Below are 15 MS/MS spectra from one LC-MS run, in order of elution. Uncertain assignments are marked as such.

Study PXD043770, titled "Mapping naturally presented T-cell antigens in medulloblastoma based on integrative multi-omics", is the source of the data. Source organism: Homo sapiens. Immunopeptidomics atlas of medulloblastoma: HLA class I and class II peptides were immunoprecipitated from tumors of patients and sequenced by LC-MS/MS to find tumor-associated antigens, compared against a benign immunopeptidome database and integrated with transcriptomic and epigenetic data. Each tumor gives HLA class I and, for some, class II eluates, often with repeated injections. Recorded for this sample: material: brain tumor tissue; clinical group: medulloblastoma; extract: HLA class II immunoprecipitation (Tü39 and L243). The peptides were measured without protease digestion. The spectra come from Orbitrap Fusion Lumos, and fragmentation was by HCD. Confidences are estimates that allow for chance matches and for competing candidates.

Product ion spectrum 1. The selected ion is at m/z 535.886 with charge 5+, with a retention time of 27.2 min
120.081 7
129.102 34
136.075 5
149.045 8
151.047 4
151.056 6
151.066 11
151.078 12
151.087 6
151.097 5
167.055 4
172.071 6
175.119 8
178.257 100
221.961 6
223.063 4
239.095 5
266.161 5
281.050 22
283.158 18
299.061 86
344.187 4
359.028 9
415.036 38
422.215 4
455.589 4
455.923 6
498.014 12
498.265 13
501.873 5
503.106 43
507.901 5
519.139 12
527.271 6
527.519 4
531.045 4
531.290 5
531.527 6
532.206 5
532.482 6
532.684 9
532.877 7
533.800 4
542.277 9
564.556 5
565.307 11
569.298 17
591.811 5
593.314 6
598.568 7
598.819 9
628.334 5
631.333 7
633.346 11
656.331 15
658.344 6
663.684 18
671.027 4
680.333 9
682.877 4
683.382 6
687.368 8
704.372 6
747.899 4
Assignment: GNIHHKPGGGQVEVKSEKLDFKDR
Chance of being right: 0.99
Explained intensity: 28%
Interpreted peaks:
m/z 663.684: y18+++
m/z 283.158: y4++
m/z 569.298: y9++
m/z 656.331: b13++
m/z 633.346: y10++
m/z 565.307: y4
m/z 680.333: y5
m/z 532.684: p-NH3^5 13C
m/z 542.277: b11++
m/z 687.368: b6
m/z 175.119: y1
m/z 631.333: y17+++
m/z 120.081: immonium F
m/z 455.923: y11+++ 13C
m/z 683.382: y11++ 13C
m/z 704.372: b20+++
m/z 172.071: b2
m/z 532.482: p-NH3^5
m/z 593.314: y15+++
m/z 591.811: b12++
m/z 628.334: b18+++
m/z 422.215: b4
m/z 455.589: y11+++
m/z 682.877: y11++
m/z 344.187: b6++

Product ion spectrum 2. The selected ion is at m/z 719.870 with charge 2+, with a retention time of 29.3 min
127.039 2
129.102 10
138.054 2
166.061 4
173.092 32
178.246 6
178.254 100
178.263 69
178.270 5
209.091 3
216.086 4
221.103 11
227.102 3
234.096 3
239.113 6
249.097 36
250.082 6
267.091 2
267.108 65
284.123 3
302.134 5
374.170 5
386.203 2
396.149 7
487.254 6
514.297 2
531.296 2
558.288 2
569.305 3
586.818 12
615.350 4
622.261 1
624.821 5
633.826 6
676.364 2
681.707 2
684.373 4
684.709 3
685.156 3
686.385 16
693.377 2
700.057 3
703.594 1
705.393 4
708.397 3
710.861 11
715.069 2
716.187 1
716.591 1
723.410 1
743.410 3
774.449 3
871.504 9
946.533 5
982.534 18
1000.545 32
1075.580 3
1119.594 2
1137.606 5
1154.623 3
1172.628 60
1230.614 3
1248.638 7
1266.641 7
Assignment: EHPEFLKAGKEPG
Chance of being right: 0.99
Explained intensity: 49%
Interpreted peaks:
m/z 267.108: b2
m/z 1172.628: y11
m/z 249.097: b2-H2O
m/z 173.092: y2
m/z 686.385: y7
m/z 586.818: y11++
m/z 710.861: p-H2O++
m/z 1266.641: b11
m/z 1248.638: b11-H2O
m/z 633.826: b11++
m/z 239.113: a2
m/z 487.254: y5
m/z 624.821: b11-H2O++
m/z 302.134: y3
m/z 946.533: y9
m/z 1137.606: b10
m/z 374.170: PEF internal
m/z 615.350: PEFLK internal
m/z 209.091: PE-H2O internal
m/z 1075.580: y10
m/z 284.123: y3-H2O
m/z 227.102: PE internal
m/z 569.305: b10++
m/z 1154.623: y11-H2O
m/z 1119.594: b10-H2O
m/z 558.288: y6
m/z 386.203: AGKE internal
m/z 622.261: b5-H2O

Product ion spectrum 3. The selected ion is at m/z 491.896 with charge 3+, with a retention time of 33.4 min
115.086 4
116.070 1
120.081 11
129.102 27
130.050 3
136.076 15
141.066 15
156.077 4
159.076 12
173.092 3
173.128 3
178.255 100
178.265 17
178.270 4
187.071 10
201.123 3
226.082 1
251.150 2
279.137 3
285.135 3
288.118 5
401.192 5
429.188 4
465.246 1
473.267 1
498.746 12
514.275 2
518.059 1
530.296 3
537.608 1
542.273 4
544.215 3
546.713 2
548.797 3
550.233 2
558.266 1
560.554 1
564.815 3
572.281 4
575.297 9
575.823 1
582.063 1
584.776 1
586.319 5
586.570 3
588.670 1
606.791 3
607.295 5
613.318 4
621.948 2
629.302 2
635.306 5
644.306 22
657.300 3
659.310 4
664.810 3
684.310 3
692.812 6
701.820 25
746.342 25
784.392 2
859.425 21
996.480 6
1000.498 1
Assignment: ADGSFHLSTRNPDG
Chance of being right: 0.99
Explained intensity: 38%
Interpreted peaks:
m/z 701.820: y13++
m/z 746.342: y7
m/z 644.306: y12++
m/z 859.425: y8
m/z 159.076: a2
m/z 498.746: y9++
m/z 120.081: immonium F
m/z 187.071: b2
m/z 692.812: y13-H2O++
m/z 996.480: y9
m/z 288.118: y3
m/z 635.306: y12-H2O++
m/z 429.188: GSFH internal
m/z 572.281: y10++
m/z 659.310: y6
m/z 606.791: y11-H2O++
m/z 226.082: b3-H2O
m/z 558.266: y5
m/z 584.776: b11-H2O++

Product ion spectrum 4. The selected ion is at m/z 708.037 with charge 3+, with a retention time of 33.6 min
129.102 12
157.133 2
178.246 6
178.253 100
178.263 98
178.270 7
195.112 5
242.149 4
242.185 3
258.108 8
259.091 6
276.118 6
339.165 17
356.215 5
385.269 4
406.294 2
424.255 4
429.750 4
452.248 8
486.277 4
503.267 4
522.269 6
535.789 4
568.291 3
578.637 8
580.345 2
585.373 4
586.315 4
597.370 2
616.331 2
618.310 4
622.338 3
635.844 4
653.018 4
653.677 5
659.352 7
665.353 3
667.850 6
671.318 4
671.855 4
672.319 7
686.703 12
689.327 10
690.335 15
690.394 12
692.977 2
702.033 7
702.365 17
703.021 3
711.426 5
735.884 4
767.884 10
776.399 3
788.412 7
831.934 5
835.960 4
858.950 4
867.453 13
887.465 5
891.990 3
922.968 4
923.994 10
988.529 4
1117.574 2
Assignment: SRKNPKFM[Oxidation]ETVAEKALQE
Chance of being right: 0.99
Explained intensity: 25%
Interpreted peaks:
m/z 702.365: p-NH3+++
m/z 867.453: b15++
m/z 686.703: p-CH4SO+++
m/z 767.884: b13++
m/z 923.994: b16++
m/z 258.108: y2-H2O
m/z 702.033: p-H2O+++
m/z 788.412: y7
m/z 276.118: y2
m/z 259.091: y2-NH3
m/z 667.850: b11++
m/z 356.215: b6++
m/z 831.934: b14++
m/z 711.426: b6
m/z 486.277: b4
m/z 503.267: b8++
m/z 429.750: b7++
m/z 618.310: b10++
m/z 988.529: y9
m/z 1117.574: y10

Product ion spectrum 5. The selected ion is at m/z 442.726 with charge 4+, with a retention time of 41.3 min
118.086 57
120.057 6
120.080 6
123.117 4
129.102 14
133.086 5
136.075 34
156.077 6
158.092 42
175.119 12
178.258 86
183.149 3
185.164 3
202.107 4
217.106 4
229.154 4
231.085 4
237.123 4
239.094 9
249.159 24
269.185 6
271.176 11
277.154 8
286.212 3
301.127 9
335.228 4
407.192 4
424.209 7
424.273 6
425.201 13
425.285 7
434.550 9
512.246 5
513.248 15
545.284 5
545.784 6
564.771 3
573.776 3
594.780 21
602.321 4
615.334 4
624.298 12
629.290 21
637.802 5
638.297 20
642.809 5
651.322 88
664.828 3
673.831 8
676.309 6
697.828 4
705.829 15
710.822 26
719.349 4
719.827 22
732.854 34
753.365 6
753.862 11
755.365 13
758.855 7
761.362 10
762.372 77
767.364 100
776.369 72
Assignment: LYEYARRHPDYSVV
Chance of being right: 0.90
Explained intensity: 42%
Interpreted peaks:
m/z 767.364: b12-H2O++
m/z 651.322: b10++
m/z 776.369: b12++
m/z 118.086: y1
m/z 732.854: b11++
m/z 136.075: immonium Y
m/z 249.159: a2
m/z 434.550: b10+++
m/z 277.154: b2
m/z 545.784: b8++ 13C
m/z 545.284: b8++
m/z 642.809: b10-NH3++

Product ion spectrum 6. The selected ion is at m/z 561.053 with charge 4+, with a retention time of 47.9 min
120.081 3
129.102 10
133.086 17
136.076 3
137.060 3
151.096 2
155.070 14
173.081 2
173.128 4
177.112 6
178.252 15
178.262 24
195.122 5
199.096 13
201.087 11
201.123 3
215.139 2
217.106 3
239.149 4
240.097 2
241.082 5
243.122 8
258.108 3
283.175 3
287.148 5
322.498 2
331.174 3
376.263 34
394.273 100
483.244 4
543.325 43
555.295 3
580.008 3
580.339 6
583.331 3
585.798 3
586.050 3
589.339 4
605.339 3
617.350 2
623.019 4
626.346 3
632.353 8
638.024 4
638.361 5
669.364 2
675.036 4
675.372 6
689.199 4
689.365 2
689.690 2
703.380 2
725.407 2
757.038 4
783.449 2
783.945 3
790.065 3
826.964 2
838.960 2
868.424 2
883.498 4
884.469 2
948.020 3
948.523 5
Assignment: KKAVIQHFQEKVESLEQEA
Chance of being right: 0.90
Explained intensity: 15%
Interpreted peaks:
m/z 201.087: y2-H2O
m/z 129.102: b2++
m/z 632.353: b16+++
m/z 675.372: b17+++ 13C
m/z 948.523: b16++ 13C
m/z 883.498: b15++
m/z 589.339: b15+++
m/z 675.036: b17+++
m/z 783.945: b13++ 13C
m/z 948.020: b16++
m/z 120.081: immonium F
m/z 605.339: b10++
m/z 783.449: b13++
m/z 826.964: b14++

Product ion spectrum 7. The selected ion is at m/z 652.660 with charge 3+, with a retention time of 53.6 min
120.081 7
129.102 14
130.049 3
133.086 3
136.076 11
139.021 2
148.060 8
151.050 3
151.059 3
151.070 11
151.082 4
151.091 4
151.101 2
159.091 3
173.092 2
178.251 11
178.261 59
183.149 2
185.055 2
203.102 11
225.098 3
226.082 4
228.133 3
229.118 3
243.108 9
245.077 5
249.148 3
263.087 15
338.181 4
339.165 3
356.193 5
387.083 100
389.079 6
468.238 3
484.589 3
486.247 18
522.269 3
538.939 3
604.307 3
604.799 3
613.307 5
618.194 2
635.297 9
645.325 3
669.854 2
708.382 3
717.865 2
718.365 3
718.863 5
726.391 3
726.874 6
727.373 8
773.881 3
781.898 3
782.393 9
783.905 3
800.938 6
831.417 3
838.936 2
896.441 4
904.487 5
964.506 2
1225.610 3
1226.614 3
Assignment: QNLPWGYKHTLNQIDE
Chance of being right: 0.90
Explained intensity: 33%
Interpreted peaks:
m/z 486.247: GYKH internal
m/z 263.087: y2
m/z 136.076: immonium Y
m/z 243.108: b2
m/z 782.393: b13-NH3++
m/z 727.373: b12++ 13C
m/z 148.060: y1
m/z 726.874: b12++
m/z 245.077: y2-H2O
m/z 356.193: b3
m/z 613.307: b10++
m/z 718.863: b12-NH3++ 13C
m/z 896.441: b15-NH3++
m/z 226.082: b2-NH3
m/z 338.181: b3-H2O
m/z 1226.614: b10 13C
m/z 781.898: b13-H2O++
m/z 225.098: b2-H2O
m/z 1225.610: b10
m/z 718.365: b12-NH3++
m/z 604.799: b10-NH3++
m/z 159.091: immonium W
m/z 130.049: y1-H2O
m/z 339.165: b3-NH3
m/z 604.307: b10-H2O++
m/z 717.865: b12-H2O++
m/z 669.854: b11++
m/z 838.936: b14-NH3++

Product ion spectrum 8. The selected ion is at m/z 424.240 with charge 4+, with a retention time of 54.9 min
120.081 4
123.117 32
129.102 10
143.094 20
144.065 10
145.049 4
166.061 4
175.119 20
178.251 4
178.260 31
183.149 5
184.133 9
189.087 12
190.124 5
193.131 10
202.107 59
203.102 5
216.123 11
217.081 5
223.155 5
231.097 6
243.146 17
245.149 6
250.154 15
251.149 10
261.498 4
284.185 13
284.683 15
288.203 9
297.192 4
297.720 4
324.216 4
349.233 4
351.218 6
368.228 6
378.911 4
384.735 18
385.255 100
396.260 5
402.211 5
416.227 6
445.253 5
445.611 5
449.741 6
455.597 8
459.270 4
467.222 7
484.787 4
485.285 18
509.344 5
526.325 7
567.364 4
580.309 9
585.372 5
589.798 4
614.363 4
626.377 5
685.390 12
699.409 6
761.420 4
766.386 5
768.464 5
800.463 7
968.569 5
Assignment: DTLHIWKTNSLPLR
Chance of being right: 0.75
Not ruled out: DTIHIWKTNSLPLR [0.25]
Interpreted peaks for the leading candidate:
m/z 385.255: y3
m/z 175.119: y1
m/z 284.185: y5-H2O++
m/z 189.087: a2
m/z 193.131: y3++
m/z 288.203: y2
m/z 580.309: b5
m/z 455.597: y11+++
m/z 467.222: b4
m/z 800.463: y7
m/z 416.227: WKT internal
m/z 699.409: y6
m/z 368.228: y3-NH3
m/z 766.386: b6
m/z 585.372: y5
m/z 217.081: b2
m/z 614.363: y10++
m/z 589.798: b10-H2O++
m/z 567.364: y5-H2O

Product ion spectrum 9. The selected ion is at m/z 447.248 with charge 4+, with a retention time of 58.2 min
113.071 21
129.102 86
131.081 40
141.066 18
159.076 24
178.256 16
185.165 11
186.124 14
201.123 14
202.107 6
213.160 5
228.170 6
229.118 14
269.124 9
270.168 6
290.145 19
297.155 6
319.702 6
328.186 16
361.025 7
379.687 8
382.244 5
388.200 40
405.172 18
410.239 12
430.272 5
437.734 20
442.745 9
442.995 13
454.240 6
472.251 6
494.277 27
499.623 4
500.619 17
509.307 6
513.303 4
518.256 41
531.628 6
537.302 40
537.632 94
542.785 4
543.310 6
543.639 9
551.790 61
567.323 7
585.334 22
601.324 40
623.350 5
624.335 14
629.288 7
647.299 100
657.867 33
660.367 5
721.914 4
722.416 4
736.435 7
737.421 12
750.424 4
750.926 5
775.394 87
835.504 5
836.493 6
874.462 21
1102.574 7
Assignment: GTQGKIVDLVKELDRD
Chance of being right: 0.99
Explained intensity: 67%
Interpreted peaks:
m/z 647.299: y5
m/z 775.394: y6
m/z 551.790: y9++
m/z 518.256: y4
m/z 601.324: y10++
m/z 131.081: a2
m/z 388.200: y6++
m/z 657.867: y11++
m/z 494.277: y8++
m/z 159.076: b2
m/z 585.334: b6
m/z 874.462: y7
m/z 437.734: y7++
m/z 290.145: y2
m/z 405.172: y3
m/z 141.066: b2-H2O
m/z 500.619: y13+++
m/z 328.186: IVD internal
m/z 201.123: DL-CO internal
m/z 186.124: GK internal
m/z 229.118: DL internal
m/z 442.995: p-NH3++++
m/z 185.165: IV-CO internal
m/z 442.745: p-H2O++++
m/z 269.124: b3-H2O
m/z 379.687: y6-NH3++
m/z 567.323: b6-H2O
m/z 629.288: y5-H2O
m/z 1102.574: y9
m/z 454.240: b5-H2O
m/z 472.251: b5
m/z 543.310: y14+++
m/z 228.170: VK internal
m/z 213.160: IV internal
m/z 750.926: y13++ 13C
m/z 750.424: y13++
m/z 722.416: y12++ 13C
m/z 721.914: y12++
m/z 542.785: y9-H2O++

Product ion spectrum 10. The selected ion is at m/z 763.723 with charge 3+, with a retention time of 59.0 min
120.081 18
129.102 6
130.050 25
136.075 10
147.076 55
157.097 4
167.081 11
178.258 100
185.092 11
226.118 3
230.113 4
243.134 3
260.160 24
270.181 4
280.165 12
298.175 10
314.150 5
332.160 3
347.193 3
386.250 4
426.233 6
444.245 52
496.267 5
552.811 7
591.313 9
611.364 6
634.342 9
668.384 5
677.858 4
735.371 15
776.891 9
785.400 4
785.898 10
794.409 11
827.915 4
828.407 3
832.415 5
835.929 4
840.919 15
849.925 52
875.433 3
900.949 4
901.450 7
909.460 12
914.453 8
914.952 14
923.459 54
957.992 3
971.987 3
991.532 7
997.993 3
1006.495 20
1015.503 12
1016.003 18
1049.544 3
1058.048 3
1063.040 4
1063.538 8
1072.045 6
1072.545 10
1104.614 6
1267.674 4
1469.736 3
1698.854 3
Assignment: RKTPQGPPEIYSDTQFPSLQ
Chance of being right: 0.99
Explained intensity: 77%
Interpreted peaks:
m/z 147.076: y1
m/z 923.459: b16++
m/z 444.245: y4
m/z 849.925: b15++
m/z 130.050: y1-NH3
m/z 260.160: y2
m/z 1006.495: b18-H2O++
m/z 1016.003: b18++ 13C
m/z 120.081: immonium F
m/z 840.919: b15-H2O++
m/z 735.371: b13++
m/z 914.952: b16-NH3++
m/z 280.165: PSL-H2O internal
m/z 1015.503: b18++
m/z 167.081: PS-H2O internal
m/z 185.092: PS internal
m/z 785.898: b14++
m/z 298.175: PSL internal
m/z 1072.545: b19++ 13C
m/z 136.075: immonium Y
m/z 591.313: y5
m/z 634.342: b11++
m/z 776.891: b14-H2O++
m/z 1063.538: b19-NH3++
m/z 914.453: b16-H2O++
m/z 552.811: b10++
m/z 991.532: b9
m/z 1104.614: b10
m/z 426.233: y4-H2O
m/z 1072.045: b19++
m/z 611.364: b5
m/z 668.384: b6
m/z 496.267: b9++
m/z 314.150: FPS-H2O internal
m/z 230.113: TQ internal
m/z 1063.040: b19-H2O++
m/z 1267.674: b11
m/z 386.250: b3
m/z 677.858: b12++
m/z 157.097: PS-CO internal
m/z 1469.736: b13
m/z 243.134: y2-NH3
m/z 971.987: b17++
m/z 226.118: PQ internal
m/z 1698.854: b15
m/z 347.193: y3
m/z 332.160: FPS internal

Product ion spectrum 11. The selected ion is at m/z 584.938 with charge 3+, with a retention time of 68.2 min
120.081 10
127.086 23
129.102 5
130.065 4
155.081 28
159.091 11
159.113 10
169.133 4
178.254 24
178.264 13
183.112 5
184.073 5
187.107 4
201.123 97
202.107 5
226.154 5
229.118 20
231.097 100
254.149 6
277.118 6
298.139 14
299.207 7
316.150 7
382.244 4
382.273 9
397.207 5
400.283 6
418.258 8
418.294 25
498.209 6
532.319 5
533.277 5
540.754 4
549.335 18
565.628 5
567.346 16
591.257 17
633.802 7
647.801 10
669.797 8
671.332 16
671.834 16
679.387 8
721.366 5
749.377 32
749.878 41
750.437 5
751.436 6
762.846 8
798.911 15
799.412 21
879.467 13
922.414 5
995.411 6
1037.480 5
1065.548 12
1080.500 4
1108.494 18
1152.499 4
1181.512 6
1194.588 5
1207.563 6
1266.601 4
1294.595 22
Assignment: DLSVWDYAHQHGIPD
Chance of being right: 0.90
Explained intensity: 33%
Interpreted peaks:
m/z 231.097: y2
m/z 201.123: a2
m/z 229.118: b2
m/z 298.139: b3-H2O
m/z 159.091: immonium W
m/z 669.797: y11++
m/z 762.846: y13++
m/z 316.150: b3
m/z 397.207: b4-H2O
m/z 1037.480: y9
m/z 1152.499: y10
Apparently also in the isolation window: GPVGVFEWEAFARGTK, 3+, precursor 584.30. Ions: b2 155.081, b3 254.149, y5 532.319, y6 679.387, y8 879.467, y9 1065.548, y10 1194.588

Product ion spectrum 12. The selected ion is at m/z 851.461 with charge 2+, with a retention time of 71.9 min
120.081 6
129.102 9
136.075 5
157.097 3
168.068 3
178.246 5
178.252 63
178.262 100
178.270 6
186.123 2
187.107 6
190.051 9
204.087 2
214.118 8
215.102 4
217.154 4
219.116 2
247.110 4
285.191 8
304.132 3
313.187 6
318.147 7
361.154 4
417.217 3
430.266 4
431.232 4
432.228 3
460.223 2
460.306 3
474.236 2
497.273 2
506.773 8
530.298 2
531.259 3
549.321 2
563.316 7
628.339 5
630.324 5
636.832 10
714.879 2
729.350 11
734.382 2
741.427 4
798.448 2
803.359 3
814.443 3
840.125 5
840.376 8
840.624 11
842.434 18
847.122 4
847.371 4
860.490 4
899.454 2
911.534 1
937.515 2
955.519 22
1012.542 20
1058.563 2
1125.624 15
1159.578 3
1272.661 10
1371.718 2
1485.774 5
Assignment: DVGSNKGAIIGLM[Oxidation]VGGVV
Chance of being right: 0.99
Explained intensity: 39%
Interpreted peaks:
m/z 955.519: b10
m/z 1012.542: b11
m/z 842.434: b9
m/z 1125.624: b12
m/z 729.350: b8
m/z 636.832: b13++
m/z 1272.661: b13
m/z 506.773: b11++
m/z 214.118: VGG internal
m/z 318.147: GLM[Oxidation] internal
m/z 563.316: b12++
m/z 187.107: a2
m/z 313.187: y4-H2O
m/z 1485.774: b16
m/z 430.266: y5
m/z 361.154: M[Oxidation]VGG internal
m/z 860.490: y9
m/z 431.232: IGLM[Oxidation] internal
m/z 215.102: b2
m/z 217.154: y2
m/z 417.217: GLM[Oxidation]V internal
m/z 814.443: a9
m/z 304.132: M[Oxidation]VG internal
m/z 1371.718: b14
m/z 734.382: b16-H2O++
m/z 714.879: b15++
m/z 937.515: b10-H2O

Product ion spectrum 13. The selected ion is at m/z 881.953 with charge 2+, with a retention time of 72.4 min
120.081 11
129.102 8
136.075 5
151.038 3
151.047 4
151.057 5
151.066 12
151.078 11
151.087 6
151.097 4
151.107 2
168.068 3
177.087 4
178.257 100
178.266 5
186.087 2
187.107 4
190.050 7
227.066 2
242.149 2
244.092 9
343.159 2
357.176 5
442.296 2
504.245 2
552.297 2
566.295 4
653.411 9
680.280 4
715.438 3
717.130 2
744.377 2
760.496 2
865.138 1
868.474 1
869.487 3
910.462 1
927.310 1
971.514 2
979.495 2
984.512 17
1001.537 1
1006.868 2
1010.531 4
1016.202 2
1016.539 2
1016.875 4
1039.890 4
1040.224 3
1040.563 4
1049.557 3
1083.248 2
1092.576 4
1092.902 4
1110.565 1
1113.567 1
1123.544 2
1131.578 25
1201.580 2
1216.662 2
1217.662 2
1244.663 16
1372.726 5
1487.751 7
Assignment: ANIRVVSEDFLQDVSA
Chance of being right: 0.99
Explained intensity: 31%
Interpreted peaks:
m/z 1131.578: b10
m/z 984.512: b9
m/z 1244.663: b11
m/z 120.081: immonium F
m/z 653.411: b6
m/z 1487.751: b13
m/z 1372.726: b12
m/z 357.176: LQD internal
m/z 177.087: y2
m/z 566.295: b10++
m/z 869.487: b8
m/z 1217.662: a11 13C
m/z 744.377: b13++
m/z 1216.662: a11
m/z 343.159: QDV internal
m/z 504.245: DFLQ internal
m/z 186.087: b2
m/z 1113.567: b10-H2O

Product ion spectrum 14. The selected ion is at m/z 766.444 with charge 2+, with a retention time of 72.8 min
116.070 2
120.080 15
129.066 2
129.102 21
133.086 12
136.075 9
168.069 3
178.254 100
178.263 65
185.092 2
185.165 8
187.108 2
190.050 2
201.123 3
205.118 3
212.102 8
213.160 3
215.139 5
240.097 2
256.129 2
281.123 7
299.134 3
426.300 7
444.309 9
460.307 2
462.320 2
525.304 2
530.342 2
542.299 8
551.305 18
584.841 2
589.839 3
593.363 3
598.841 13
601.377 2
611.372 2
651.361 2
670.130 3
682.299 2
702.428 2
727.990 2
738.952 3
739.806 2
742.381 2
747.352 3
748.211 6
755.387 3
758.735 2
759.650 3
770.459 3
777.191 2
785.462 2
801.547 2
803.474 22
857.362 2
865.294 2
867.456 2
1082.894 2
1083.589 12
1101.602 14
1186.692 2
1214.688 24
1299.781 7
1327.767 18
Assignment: LRFLATTPNSLLVS
Chance of being right: 0.99
Explained intensity: 35%
Interpreted peaks:
m/z 1214.688: b11
m/z 803.474: b7
m/z 551.305: b10++
m/z 1327.767: b12
m/z 120.080: immonium F
m/z 1101.602: b10
m/z 598.841: b11-H2O++
m/z 1083.589: b10-H2O
m/z 542.299: b10-H2O++
m/z 1299.781: a12
m/z 281.123: PNS-H2O internal
m/z 205.118: y2
m/z 299.134: PNS internal
m/z 525.304: PNSLL internal
m/z 187.108: y2-H2O
m/z 601.377: b5
m/z 785.462: b7-H2O
m/z 1186.692: a11
m/z 530.342: b4
m/z 702.428: b6

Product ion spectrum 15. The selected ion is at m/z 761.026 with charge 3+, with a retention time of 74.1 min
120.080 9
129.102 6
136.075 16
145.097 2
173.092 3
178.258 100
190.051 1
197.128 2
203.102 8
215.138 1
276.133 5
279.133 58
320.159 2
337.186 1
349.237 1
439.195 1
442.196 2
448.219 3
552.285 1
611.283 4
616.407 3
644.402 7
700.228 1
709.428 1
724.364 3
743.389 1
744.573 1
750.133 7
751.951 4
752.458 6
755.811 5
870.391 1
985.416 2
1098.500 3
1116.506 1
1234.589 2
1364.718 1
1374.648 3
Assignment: TAFQYIIDNKGIDSDASYPY
Chance of being right: 0.90
Explained intensity: 38%
Interpreted peaks:
m/z 279.133: y2
m/z 136.075: immonium Y
m/z 120.080: immonium F
m/z 611.283: b5
m/z 724.364: b6
m/z 173.092: b2
m/z 448.219: b4
m/z 320.159: b3
m/z 442.196: y3
m/z 145.097: a2
m/z 439.195: FQY internal
m/z 1364.718: b12